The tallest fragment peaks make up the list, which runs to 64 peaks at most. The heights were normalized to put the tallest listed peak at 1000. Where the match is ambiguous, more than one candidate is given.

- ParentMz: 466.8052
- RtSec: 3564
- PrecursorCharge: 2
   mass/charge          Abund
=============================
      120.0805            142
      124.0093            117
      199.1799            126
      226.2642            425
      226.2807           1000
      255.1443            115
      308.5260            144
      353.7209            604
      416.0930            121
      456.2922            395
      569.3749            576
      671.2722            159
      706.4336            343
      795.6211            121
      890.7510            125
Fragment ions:
456.2922 → y4
569.3749 → y5
706.4336 → y6
353.7209 → y6^2+
255.1443 → y2-NH3
199.1799 → a2
Top candidate: LIHLALPR
Probability: 0.90
Alternative assignments: none in contention
Mods: none; Formula: C44H77N13O9; Calculated monoisotopic mass: 931.5967 Da; Mass error: -0.9 ppm; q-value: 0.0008; From protein: Large ribosomal subunit protein uL5c (rpl5, Q8HTL1); Protein's organism: Chlamydomonas reinhardtii

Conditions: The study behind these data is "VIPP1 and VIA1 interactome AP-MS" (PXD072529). Species listed for the study: Synechocystis sp. PCC 6803 and Chlamydomonas reinhardtii. Recorded for this sample: extract: co-immunoprecipitation eluate, in-gel trypsin digest. Digestion of the proteins employed trypsin. The fragmentation method was HCD.